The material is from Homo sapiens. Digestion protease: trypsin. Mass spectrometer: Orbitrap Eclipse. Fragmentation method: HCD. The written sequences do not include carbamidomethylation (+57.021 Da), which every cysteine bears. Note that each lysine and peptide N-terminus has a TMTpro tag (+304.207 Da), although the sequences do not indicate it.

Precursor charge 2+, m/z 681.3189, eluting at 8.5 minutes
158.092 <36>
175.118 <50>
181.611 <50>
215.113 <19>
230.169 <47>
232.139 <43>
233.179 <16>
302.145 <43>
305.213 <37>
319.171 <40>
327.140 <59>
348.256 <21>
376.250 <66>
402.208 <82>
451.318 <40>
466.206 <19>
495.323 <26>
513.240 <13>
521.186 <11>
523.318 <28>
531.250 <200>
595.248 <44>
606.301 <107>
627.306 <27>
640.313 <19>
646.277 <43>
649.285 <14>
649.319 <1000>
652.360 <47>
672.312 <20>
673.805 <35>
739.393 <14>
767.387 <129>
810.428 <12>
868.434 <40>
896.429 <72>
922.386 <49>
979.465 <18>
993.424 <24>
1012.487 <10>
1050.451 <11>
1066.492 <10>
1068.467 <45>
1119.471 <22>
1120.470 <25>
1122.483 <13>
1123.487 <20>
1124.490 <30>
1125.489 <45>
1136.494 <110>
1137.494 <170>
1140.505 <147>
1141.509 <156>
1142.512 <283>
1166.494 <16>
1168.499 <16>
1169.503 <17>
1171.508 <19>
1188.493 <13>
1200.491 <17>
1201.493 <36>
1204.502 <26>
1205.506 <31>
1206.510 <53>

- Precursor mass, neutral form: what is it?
  In daltons, 1360.623, from (m/z − 1.00728) × 2.

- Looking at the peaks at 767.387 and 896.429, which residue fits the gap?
  The gap comes to 129.042. The residue that fits is glutamate (E), residue mass 129.043.

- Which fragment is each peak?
  175.118: y1, 232.139: y2, 319.171: y3, 466.206: y4, 595.248: y5, 376.250: b1, 523.318: b2, 652.360: b3, 767.387: b4, 896.429: b5, 158.092: y1-17, 215.113: y2-17, 302.145: y3-17, 402.208: y4-64, 531.250: y5-64, 646.277: y6-64, 922.386: y8-64, 979.465: b6-64, 1066.492: b7-64, 1169.503: b8-18, 348.256: a1, 495.323: a2, 739.393: a4, 868.434: a5, 649.319: precursor-64^2, 672.312: precursor-18^2, 305.213: whole tag

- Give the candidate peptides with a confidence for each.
  AFEDEM(+15.99)SGR
ID confidence: 99%
Lower-ranked matches: none

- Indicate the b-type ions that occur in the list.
  b1, b2, b3, b4 and b5.

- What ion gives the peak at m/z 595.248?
  m/z 595.248 corresponds to y5, i.e. the last 5 residues (EMSGR), charge 1+.

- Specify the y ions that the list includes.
  y1, y2, y3, y4 and y5.

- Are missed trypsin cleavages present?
  Missed cleavages: none.